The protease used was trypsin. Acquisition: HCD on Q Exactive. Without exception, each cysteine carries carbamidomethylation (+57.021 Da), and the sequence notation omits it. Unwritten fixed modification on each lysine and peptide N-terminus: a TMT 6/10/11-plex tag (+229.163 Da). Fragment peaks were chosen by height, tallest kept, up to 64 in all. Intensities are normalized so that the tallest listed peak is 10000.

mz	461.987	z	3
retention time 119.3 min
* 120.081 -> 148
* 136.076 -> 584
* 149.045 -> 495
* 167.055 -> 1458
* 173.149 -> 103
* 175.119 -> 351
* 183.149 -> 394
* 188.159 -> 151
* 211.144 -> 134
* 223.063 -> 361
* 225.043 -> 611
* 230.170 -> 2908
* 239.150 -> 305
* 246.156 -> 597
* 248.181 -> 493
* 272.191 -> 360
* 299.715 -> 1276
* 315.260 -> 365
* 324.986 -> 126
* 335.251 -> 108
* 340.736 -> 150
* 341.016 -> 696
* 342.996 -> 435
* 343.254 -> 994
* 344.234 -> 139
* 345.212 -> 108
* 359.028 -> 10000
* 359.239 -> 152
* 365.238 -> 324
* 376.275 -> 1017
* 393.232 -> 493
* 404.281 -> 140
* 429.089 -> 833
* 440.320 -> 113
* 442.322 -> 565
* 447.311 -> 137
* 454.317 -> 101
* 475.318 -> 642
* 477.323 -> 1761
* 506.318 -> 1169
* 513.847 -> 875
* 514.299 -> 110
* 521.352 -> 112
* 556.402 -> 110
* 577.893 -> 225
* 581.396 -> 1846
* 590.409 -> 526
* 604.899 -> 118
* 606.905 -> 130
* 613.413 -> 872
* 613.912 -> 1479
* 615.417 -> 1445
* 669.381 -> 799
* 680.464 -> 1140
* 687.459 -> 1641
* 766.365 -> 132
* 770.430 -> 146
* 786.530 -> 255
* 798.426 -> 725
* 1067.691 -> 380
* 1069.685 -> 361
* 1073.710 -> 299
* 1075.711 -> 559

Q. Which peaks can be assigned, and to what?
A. 376.275 (y_1 +K); 477.323 (y_2 +T); 590.409 (y_3 +L); 687.459 (y_4 +P); 344.234 (y_4(2+)); 786.530 (y_5 +V); 521.352 (y_7(2+) +VR); 343.254 (b_1 +I); 442.322 (b_2 +V); 299.715 (b_3(2+) +R); 454.317 (b_6(2+) +VPL); 581.396 (b_3-17); 680.464 (b_4-17); 340.736 (b_4-17(2+)); 315.260 (a_1); 230.170 (tag ion)

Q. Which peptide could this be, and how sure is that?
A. IVRVPLTK - high, 99%